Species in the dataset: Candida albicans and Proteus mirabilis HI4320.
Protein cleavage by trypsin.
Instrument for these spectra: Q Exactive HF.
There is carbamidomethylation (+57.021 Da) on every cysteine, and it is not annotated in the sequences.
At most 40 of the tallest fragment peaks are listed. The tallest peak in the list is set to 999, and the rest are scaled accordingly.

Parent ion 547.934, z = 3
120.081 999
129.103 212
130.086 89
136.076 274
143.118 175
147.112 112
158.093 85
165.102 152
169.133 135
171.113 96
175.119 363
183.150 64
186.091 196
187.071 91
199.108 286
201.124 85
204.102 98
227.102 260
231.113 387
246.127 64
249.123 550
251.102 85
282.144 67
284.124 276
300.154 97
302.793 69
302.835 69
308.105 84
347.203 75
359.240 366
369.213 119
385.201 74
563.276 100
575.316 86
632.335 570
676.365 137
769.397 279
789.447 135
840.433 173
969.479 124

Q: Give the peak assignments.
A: y1 at 175.12 | y3 at 359.24 | y5 at 575.32 | y6 at 632.34 | y7 at 769.40 | y7++ at 385.20 | y8 at 840.43 | y9 at 969.48 | y1-NH3 at 158.09 | a2 at 249.12 | int GI-CO at 143.12 | int GI at 171.11 | int EG at 187.07 | int PE-CO at 199.11 | int PE at 227.10 | int EGI-H2O at 282.14 | int PEG at 284.12 | int EGI at 300.15 | immonium F at 120.08

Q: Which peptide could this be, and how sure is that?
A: EFPEGIEAHGTDALR, very strong, 99%
Apparently also in the isolation window: FCIITDTAR, 2+, precursor 548.78. Ions: b2 at 308.11 | y3 at 347.20 | y5 at 563.28 | y6 at 676.37 | y7 at 789.45